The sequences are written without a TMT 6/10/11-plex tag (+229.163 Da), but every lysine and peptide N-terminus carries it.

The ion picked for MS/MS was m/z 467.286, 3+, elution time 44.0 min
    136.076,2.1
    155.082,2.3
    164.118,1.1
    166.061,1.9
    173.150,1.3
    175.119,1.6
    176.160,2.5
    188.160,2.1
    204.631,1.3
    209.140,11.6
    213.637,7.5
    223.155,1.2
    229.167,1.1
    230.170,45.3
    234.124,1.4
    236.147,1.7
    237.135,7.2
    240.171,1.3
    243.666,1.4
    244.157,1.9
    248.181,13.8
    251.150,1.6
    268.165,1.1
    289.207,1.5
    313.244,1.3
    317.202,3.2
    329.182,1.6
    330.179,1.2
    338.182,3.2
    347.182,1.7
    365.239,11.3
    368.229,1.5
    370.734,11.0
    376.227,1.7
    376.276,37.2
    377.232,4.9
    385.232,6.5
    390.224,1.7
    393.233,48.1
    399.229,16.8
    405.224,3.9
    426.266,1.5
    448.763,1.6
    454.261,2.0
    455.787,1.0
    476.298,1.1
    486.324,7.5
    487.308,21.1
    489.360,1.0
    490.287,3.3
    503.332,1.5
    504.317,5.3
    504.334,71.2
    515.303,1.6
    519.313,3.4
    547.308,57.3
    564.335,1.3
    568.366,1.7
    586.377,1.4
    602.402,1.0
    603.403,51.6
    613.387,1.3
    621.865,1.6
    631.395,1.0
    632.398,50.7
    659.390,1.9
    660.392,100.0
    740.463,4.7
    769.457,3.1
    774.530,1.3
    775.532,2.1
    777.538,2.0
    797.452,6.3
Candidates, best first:
1. YPGLHVQK (very strong, 99%)
Elemental formula: C60[13C]8H108N14[15N]2O15
Calculated mass: 1398.8389 Da
Explained intensity: 87%
Bond coverage: 7 of 7
Neutral mass: 1398.836 Da
Residues whose order the peaks leave open: none
Peaks accounted for:
660.39	b4
504.33	y2
547.31	b3
603.40	y3
632.40	a4
393.23	b1
230.17	tag ion
376.28	y1
487.31	y2-NH3
399.23	b5 2+
209.14	internal HV-CO
365.24	a1
370.73	y4 2+
486.32	y2-H2O
237.14	internal HV
797.45	b5
504.32	y7 2+
740.46	y4
405.22	internal PGLH
519.31	a3
490.29	b2
769.46	a5
155.08	internal PG
136.08	imm Y
244.16	y2-NH3 2+
390.22	b5-H2O 2+
448.76	b6 2+
251.15	internal LH
586.38	y3-NH3
223.16	internal LH-CO
268.17	internal PGL
455.79	y6 2+

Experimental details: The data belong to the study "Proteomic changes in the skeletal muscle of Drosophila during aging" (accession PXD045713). The biological source of the sample is Drosophila melanogaster. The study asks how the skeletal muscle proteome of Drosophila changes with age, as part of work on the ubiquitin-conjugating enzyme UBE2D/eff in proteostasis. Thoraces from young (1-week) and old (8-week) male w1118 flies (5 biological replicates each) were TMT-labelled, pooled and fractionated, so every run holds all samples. The sample: run type: fraction series; strain: w1118; material: thorax (skeletal muscle), male; mixed conditions: age 1 week and 8 weeks; fraction: 5. The enzyme used for digestion was trypsin. Data were collected with HCD fragmentation on Orbitrap Fusion.